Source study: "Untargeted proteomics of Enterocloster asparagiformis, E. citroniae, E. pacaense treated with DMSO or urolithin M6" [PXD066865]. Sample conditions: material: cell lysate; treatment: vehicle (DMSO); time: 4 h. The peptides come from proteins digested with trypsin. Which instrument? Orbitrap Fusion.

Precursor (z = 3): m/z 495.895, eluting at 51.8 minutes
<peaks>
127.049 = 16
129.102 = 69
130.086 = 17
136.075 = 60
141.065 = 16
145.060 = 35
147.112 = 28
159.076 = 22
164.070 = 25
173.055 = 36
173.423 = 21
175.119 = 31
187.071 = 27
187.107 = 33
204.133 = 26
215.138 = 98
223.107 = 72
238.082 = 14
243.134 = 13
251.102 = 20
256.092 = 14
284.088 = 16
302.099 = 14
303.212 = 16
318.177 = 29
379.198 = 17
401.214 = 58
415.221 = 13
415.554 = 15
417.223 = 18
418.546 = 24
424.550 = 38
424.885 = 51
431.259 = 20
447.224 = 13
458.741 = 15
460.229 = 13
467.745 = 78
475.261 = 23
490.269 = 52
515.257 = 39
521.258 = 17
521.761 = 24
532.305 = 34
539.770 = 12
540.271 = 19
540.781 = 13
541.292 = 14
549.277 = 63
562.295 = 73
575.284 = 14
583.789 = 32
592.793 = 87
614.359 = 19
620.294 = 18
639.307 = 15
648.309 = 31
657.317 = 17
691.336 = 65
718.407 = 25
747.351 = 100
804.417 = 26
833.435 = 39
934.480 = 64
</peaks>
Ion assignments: {"y1+": 147.112, "y2+": 204.133, "y3+": 318.177, "y4+": 431.259, "y5+": 532.305, "y6+": 718.407, "y7+": 833.435, "y7++": 417.223, "y8+": 934.480, "y8++": 467.745, "y9++": 549.277, "y10++": 592.793, "y11++": 657.317, "b2+": 173.055, "b3+": 302.099, "y1-H2O+": 129.102, "y1-NH3+": 130.086, "y2-NH3+": 187.107, "y8-H2O++": 458.741, "y9-H2O++": 540.271, "y10-H2O++": 583.789, "y11-H2O++": 648.309, "b3-H2O+": 284.088, "a2+": 145.060, "int GE-CO": 159.076, "int GE": 187.071, "int TI": 215.138, "int SY-CO": 223.107, "int SY": 251.102, "imm(Y)": 136.075}
Likeliest peptide: DGESYTDK[Carboxymethyl]TINGK (favoured, 75%)
Measured neutral mass: 1484.663 Da